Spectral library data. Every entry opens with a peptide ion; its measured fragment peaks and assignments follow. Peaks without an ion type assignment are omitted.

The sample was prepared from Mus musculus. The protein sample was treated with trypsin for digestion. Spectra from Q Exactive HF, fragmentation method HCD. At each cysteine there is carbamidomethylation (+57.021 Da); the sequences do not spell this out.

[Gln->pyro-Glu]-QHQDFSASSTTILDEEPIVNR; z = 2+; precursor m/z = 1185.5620
120.081 23 immonium F
175.118 36 y1
249.097 40 b2
349.161 8 a3
377.155 43 b3
388.228 11 y3
492.183 100 b4
598.367 59 y5
611.256 46 a5
639.247 46 b5
708.273 41 b6-18
726.281 26 b6
727.409 24 y6
779.307 21 b7-18
856.452 39 y7
866.334 11 b8-18
971.476 33 y8
1084.555 38 y9
1197.641 8 y10
1298.691 22 y11
1399.718 25 y12
1486.775 32 y13
1573.811 45 y14
1731.856 33 y16
1993.961 9 y18
Confidence in the match: 99%

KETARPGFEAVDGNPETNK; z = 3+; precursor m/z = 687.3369
129.102 100 y1-18
130.087 13 y1-17
147.113 23 y1
240.134 16 b2-18
258.144 11 b2
261.155 23 y2
362.202 27 y3
508.761 11 b9(2+)
544.280 16 b10(2+)
588.298 40 y5
651.325 11 b12(2+)
736.857 15 b14(2+)
759.363 32 y7
874.389 30 y8
901.936 24 y17(2+)
966.459 26 y18(2+)
1044.499 15 y10
1087.550 11 b10
Confidence in the match: 99%